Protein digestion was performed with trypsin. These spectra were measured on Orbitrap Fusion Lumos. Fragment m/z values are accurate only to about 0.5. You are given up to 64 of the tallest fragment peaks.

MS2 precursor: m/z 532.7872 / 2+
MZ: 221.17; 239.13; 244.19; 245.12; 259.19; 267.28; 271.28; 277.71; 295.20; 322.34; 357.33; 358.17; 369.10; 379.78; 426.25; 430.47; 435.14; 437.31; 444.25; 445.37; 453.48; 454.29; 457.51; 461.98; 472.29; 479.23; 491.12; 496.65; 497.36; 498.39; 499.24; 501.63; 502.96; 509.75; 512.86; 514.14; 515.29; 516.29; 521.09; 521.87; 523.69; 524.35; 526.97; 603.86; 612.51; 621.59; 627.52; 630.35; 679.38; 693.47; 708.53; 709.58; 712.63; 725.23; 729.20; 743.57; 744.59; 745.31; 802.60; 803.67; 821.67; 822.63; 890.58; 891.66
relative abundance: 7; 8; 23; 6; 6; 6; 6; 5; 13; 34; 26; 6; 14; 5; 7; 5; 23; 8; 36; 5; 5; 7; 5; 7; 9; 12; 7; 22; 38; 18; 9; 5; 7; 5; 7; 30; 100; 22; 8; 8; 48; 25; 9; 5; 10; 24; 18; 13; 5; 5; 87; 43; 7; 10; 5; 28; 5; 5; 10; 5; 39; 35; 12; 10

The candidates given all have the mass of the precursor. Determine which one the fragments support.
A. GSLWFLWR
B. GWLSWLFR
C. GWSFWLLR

Final answer: B, GWLSWLFR. Count the b and y ions that match: 3 for A, 11 for B and 3 for C.

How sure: 99%
Labelled peaks: 244.19: b2; 322.34: y2; 357.33: b3; 358.17: b3 M+1; 426.25: b4-H2O; 444.25: b4; 445.37: b4 M+1; 523.69: parent-H2O++; 612.51: b5-H2O; 621.59: y4; 630.35: b5; 708.53: y5; 709.58: y5 M+1; 743.57: b6; 744.59: b6 M+1; 821.67: y6; 890.58: b7